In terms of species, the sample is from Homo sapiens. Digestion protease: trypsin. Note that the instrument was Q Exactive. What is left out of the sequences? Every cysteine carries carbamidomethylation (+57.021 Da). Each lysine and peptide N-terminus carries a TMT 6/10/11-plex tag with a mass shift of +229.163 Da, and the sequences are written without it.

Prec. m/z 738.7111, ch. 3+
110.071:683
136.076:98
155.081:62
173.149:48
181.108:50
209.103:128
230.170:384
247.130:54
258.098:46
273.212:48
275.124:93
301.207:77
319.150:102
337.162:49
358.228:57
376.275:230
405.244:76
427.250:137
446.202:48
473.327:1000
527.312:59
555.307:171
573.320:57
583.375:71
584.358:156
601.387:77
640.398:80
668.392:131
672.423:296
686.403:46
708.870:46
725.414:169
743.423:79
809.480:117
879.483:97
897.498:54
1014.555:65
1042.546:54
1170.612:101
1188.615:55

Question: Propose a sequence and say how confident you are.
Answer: AGS(+79.97)QLGPGYQHHAQPK (confidence 0.98)

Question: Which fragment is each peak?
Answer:
110.071 → imm. H
136.076 → imm. Y
155.081 → GP internal
181.108 → HA-CO internal
209.103 → HA internal
230.170 → cleaved tag
247.130 → HH-CO internal
273.212 → a1
275.124 → HH internal
301.207 → b1
337.162 → HAQ internal
358.228 → b2
376.275 → y1
405.244 → y5^2+
427.250 → b3-H3PO4
446.202 → PGYQ internal
473.327 → y2
555.307 → b4-H3PO4
583.375 → y3-H2O
584.358 → y3-NH3
601.387 → y3
668.392 → b5-H3PO4
672.423 → y4
725.414 → b6-H3PO4
809.480 → y5
879.483 → b8-H3PO4
1042.546 → b9-H3PO4
1170.612 → b10-H3PO4

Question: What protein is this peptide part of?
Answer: Kinesin-like protein KIF23 (KIF23, Q02241), residues 941 to 956.

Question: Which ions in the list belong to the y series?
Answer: y1, y2, y3, y4 and y5.

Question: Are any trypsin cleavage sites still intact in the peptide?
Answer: No.